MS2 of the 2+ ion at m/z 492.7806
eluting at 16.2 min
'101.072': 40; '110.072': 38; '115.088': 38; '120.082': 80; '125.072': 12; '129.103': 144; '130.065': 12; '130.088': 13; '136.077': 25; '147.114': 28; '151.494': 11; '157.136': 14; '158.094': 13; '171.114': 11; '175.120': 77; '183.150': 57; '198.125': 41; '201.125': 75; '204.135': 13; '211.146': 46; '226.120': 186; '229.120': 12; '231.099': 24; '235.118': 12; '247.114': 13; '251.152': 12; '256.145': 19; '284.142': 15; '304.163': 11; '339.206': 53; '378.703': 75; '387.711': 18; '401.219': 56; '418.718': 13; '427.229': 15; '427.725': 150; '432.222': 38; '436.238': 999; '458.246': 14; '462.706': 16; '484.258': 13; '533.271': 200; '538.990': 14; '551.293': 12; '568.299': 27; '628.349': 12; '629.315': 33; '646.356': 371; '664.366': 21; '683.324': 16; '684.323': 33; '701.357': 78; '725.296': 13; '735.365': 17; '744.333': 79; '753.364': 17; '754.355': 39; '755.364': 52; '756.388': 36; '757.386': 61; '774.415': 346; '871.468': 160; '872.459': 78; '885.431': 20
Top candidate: IPQLTQER
Match confidence: very high
PTMs: none | Formula: C42H73N13O14 | Matched intensity: 70% | Bonds covered: 7 of 7 | Observed mass: 983.547 Da | Stretches of unproven order: none
Explained peaks:
ion	m/z
Imm-Q	101.072
y1-17	158.094
y1	175.120
a2	183.150
internal PQ-28	198.125
b2	211.146
internal PQ	226.120
y2	304.163
b3	339.206
y6-18(2+)	378.703
y6(2+)	387.711
y7-18(2+)	427.229
y7-17(2+)	427.725
y3	432.222
y7(2+)	436.238
y4	533.271
y5-18	628.349
y5	646.356
b6-17	664.366
y6-17	757.386
y6	774.415
y7	871.468

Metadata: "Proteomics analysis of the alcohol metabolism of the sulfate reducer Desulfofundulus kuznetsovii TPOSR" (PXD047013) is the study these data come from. Species: Desulfofundulus sp. TPOSR. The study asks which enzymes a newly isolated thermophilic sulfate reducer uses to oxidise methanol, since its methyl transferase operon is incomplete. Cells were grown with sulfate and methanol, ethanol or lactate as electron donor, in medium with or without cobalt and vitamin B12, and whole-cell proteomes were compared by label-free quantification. Recorded for this sample: strain: TPOSR (DSM 110707); genome: GCF_011393055.1; material: cells; treatment: methanol (20 mM) as electron donor; time: mid-exponential phase. The peptides come from proteins digested with trypsin. Recorded with HCD fragmentation (instrument: Orbitrap Exploris 480).